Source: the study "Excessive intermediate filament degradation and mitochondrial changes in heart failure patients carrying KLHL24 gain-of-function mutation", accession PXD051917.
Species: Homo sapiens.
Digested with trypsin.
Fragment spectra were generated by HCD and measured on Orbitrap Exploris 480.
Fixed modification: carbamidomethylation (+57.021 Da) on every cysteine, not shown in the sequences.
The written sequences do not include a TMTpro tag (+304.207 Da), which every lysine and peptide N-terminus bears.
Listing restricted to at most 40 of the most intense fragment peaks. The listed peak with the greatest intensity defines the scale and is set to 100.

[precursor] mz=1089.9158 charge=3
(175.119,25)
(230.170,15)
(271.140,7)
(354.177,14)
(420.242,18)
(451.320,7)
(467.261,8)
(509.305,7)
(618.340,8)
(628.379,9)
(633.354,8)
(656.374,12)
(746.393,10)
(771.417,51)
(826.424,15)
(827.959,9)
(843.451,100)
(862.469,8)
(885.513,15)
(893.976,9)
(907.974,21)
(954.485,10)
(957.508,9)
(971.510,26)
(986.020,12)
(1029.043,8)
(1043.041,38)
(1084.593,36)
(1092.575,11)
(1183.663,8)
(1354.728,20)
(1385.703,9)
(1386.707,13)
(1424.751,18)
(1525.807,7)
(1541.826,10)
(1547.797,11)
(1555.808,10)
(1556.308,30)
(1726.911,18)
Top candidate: DVNLRPEQLGDICVGNVLQPGAGAIMAR 99%
Modified residues: only the fixed ones | Elemental formula: C133[13C]7H236N40[15N]2O43S2 | Calculated monoisotopic mass: 3266.7188 Da | Matched intensity: 77% | Bond coverage: 14 of 27 | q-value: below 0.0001 | Protein match: 3-ketoacyl-CoA thiolase, peroxisomal (ACAA1, P09110) | Location: 75-102 | Taxon: Homo sapiens | Neutral mass: 3266.726 Da | Residues the ladder does not order: V2-N3, L4-D11, G21-A22, G23-A27
Interpreted peaks:
| m/z | ion |
|---|---|
| 175.119 | y(1) |
| 271.140 | internal VGN |
| 354.177 | internal QPGA |
| 420.242 | b(1) |
| 467.261 | internal PGAGAI |
| 618.340 | y(6) |
| 633.354 | b(3) |
| 746.393 | y(8) |
| 771.417 | b(11)^2 |
| 826.424 | y(9)-NH3 |
| 827.959 | b(12)^2 |
| 843.451 | y(9) |
| 885.513 | b(5)-NH3 |
| 907.974 | b(13)^2 |
| 954.485 | y(10)-NH3 |
| 957.508 | b(14)^2 |
| 971.510 | y(10) |
| 986.020 | b(15)^2 |
| 1043.041 | b(16)^2 |
| 1084.593 | y(11) |
| 1092.575 | b(17)^2 |
| 1183.663 | y(12) |
| 1354.728 | y(14) |
| 1424.751 | y(27)^2 |
| 1541.826 | b(11) |
| 1726.911 | y(17) |